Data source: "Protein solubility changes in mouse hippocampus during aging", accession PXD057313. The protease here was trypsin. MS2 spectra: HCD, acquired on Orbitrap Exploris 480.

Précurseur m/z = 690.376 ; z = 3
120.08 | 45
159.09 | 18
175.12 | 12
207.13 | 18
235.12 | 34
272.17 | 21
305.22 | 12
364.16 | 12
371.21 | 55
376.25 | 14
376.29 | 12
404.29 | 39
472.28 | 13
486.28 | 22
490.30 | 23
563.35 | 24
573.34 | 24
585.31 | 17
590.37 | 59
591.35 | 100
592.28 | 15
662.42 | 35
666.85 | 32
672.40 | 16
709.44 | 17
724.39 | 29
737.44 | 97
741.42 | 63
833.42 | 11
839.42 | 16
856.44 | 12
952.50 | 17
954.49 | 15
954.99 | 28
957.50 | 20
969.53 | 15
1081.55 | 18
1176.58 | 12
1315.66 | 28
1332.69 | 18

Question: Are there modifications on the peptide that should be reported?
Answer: Yes, the peptide has a TMTpro tag on the N-terminus.

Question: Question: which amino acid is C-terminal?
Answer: Arginine, R.

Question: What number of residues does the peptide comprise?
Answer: Length: 15 residues.

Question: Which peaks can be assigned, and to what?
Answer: {"737.44": "b3", "741.42": "y7", "590.37": "b2", "371.21": "y7(2+)", "120.08": "imm(F)", "404.29": "b1", "235.12": "PH internal", "666.85": "y12(2+)", "724.39": "y7-NH3", "1315.66": "y12-NH3", "486.28": "b5(2+)", "272.17": "y2", "1332.69": "y12", "207.13": "PH-CO internal", "1081.55": "y10-NH3", "159.09": "imm(W)", "952.50": "y9-NH3", "709.44": "a3", "839.42": "y8-NH3", "592.28": "PHELD internal", "969.53": "y9", "364.16": "PHE internal", "856.44": "y8", "305.22": "tag ion", "175.12": "y1", "376.29": "a1", "833.42": "y14(2+)"}

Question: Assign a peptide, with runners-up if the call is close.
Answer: (tmtpro)-VWFPHELDGQGARPR
P(correct): 0.99

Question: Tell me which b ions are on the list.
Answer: b1, b2, b3 and b5.